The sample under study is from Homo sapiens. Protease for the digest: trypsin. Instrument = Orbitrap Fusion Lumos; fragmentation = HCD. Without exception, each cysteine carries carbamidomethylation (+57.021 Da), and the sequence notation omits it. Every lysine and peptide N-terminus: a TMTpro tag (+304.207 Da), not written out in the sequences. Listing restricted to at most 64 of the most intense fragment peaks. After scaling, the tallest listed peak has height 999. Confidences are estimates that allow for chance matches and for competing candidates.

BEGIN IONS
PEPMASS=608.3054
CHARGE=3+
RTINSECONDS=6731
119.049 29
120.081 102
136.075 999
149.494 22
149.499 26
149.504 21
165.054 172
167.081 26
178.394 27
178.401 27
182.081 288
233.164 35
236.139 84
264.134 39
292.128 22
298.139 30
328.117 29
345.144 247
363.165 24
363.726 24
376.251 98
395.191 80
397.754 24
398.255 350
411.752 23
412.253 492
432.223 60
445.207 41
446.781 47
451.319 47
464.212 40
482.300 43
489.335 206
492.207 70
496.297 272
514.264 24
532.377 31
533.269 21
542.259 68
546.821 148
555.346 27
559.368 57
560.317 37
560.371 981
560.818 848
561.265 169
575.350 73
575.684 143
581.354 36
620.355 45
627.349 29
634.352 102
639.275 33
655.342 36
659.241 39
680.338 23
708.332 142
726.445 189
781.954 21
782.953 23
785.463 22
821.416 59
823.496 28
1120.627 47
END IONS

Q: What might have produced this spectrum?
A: ALAPS[+79.9663]PPAEFIYY
Confidence: 0.99

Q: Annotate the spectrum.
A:
120.081,F immonium
136.075,Y immonium
182.081,y1
298.139,internal PAE
345.144,y2
376.251,b1
395.191,internal PPAE
445.207,internal PAEF
489.335,b2
532.377,a3
542.259,internal PPAEF
560.371,b3
655.342,internal PPAEFI
659.241,internal PS[+79.9663]PPAE
726.445,b5-H3PO4
823.496,b6-H3PO4
1120.627,b9-H3PO4